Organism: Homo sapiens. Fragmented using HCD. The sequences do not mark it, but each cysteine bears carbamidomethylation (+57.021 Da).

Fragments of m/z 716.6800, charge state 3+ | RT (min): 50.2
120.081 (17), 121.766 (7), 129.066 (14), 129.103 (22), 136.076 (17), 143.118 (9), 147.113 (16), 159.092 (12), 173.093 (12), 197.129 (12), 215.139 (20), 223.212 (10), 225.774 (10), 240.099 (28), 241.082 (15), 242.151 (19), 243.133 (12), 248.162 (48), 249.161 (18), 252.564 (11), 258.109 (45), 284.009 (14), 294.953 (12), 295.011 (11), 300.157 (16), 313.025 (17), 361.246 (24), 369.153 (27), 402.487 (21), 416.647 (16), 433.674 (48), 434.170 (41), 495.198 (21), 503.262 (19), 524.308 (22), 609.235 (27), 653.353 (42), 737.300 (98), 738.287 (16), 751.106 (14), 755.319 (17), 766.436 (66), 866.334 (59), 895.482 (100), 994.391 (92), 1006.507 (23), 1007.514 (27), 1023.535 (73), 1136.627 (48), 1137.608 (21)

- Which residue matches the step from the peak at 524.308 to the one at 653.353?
  For a gap of 129.045, the match is glutamate (E), with residue mass 129.043.

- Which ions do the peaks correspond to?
  y1 (147.113), y2 (248.162), y3 (361.246), y4 (524.308), y5 (653.353), y6 (766.436), y7 (895.482), y8 (1023.535), y9 (1136.627), y1-H2O (129.103), y8-NH3 (1006.507), y8-H2O 2+ (503.262), b4-H2O (495.198), b5-H2O (609.235), b6-H2O (737.300), b6-NH3 (738.287), b7-H2O (866.334), b8-H2O (994.391), internal LT-H2O (197.129), internal LT (215.139), internal QE-H2O (240.099), internal QL (242.151), internal EI (243.133), internal QE (258.109), imm. Y (136.076), y8-NH3 M+1 (1007.514)

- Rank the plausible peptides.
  {"M[Oxidation]YTTNQEQLQEIEYLTK": "firm, 99%"}

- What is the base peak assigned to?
  m/z 895.482 is assigned as y7, that is, the last 7 residues (EIEYLTK), charge 1+.